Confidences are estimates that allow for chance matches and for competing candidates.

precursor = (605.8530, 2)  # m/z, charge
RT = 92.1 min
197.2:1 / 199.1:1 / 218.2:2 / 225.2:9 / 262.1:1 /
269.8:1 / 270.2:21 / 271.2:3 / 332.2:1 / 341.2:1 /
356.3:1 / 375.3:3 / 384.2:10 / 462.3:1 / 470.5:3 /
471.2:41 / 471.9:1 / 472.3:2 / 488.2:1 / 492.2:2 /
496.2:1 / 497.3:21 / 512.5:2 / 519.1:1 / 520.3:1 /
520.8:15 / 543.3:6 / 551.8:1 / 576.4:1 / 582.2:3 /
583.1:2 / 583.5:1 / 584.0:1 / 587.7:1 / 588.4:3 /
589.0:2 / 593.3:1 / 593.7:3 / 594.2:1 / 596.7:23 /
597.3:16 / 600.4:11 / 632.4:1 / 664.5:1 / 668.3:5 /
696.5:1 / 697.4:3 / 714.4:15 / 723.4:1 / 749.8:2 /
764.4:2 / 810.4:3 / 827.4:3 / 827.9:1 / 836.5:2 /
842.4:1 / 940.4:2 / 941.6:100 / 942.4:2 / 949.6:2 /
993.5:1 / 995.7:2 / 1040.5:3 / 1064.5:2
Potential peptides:
- GLVPENLLIDK, 0.99
Mods: none
Calculated monoisotopic mass: 1209.6969 Da
Error: -4.5 ppm
Observed mass: 1209.691 Da
Residues whose order the peaks leave open: G1-L2, P4-L8
Fragment assignments:
y8: 941.6
y8++: 471.2
precursor-H2O++: 596.7
b3: 270.2
y9++: 520.8
y6-H2O: 697.4
y9: 1040.5
y7-NH3: 827.4
y3: 375.3
b10: 1064.5
b8: 836.5
b9: 949.6

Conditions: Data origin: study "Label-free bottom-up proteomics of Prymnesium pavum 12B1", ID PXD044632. The sample was taken from Prymnesium parvum. Bottom-up label-free proteomics of the haptophyte alga Prymnesium parvum strain 12B1, aimed at finding tryptic peptides that confirm expression of the putative giant PKZILLA polyketide synthase proteins. One cell pellet was digested and injected three times as technical replicates. Sample details: strain: 12B1; material: lyophilized cell pellet; extract: tryptic peptides (urea/SDS lysate). Peptides were produced with trypsin as the protease. Spectra were acquired by CID fragmentation; the instrument was Orbitrap Fusion. The fragment scans are low resolution (about ±0.5 m/z).